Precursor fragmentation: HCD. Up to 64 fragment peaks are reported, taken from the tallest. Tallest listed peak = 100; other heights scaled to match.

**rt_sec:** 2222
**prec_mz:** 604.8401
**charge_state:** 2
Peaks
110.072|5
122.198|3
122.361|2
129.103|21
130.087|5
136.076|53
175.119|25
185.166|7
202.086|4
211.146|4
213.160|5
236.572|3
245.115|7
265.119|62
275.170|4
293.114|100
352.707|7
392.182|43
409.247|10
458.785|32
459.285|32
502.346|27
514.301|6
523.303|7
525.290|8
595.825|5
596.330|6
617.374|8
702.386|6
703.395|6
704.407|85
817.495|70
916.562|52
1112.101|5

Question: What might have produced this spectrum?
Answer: YEVLSDAKKR
Match probability: 99%

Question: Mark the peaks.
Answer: 175.119 is y1; 502.346 is y4; 617.374 is y5; 704.407 is y6; 352.707 is y6^2; 817.495 is y7; 409.247 is y7^2; 916.562 is y8; 458.785 is y8^2; 523.303 is y9^2; 293.114 is b2; 392.182 is b3; 514.301 is y9-18^2; 265.119 is a2; 185.166 is int VL-28; 213.160 is int VL; 136.076 is Imm-Y; 459.285 is y8^2+i

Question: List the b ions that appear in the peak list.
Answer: b2 and b3.

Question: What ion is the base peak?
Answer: At m/z 293.114: b2, corresponding to the first 2 residues (YE), charge 1+.